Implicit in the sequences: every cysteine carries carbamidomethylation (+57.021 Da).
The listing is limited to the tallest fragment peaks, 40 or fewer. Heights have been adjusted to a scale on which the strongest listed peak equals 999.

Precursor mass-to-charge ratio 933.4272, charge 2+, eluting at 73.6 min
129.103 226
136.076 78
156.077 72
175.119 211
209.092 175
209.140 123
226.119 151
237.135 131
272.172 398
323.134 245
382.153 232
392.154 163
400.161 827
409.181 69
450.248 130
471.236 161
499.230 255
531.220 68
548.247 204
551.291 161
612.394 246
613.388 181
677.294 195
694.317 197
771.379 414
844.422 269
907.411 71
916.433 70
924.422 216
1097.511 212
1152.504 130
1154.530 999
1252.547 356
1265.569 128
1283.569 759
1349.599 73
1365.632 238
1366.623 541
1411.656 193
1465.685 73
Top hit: EPNNKEGYYGYTGAFR - confident, 99%
Modifications: none; Monoisotopic mass: 1864.8380 Da; Bonds covered: 9 of 15; Protein: Serotransferrin (TF, P02787); Precursor neutral mass: 1864.840 Da; Residues the ladder does not order: E1-N4, G13-F15
Labelled peaks: 175.119 (y1); 450.248 (y4); 551.291 (y5); 771.379 (y7); 1097.511 (y9); 1154.530 (y10); 1283.569 (y11); 1411.656 (y12); 548.247 (b9 2+); 1152.504 (b10); 916.433 (y8-H2O); 1265.569 (y11-H2O); 209.092 (b2-H2O); 323.134 (b3-H2O); 694.317 (b6-H2O); 924.422 (precursor-H2O 2+); 136.076 (imm(Y))

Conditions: Derived from Homo sapiens. Conditions of this sample: material: colon mucosa biopsy; clinical group: rheumatoid arthritis, gastrointestinal healthy; method: label-free LC-MS/MS, Q Exactive Plus, positive DDA. Ion dissociation was performed by HCD.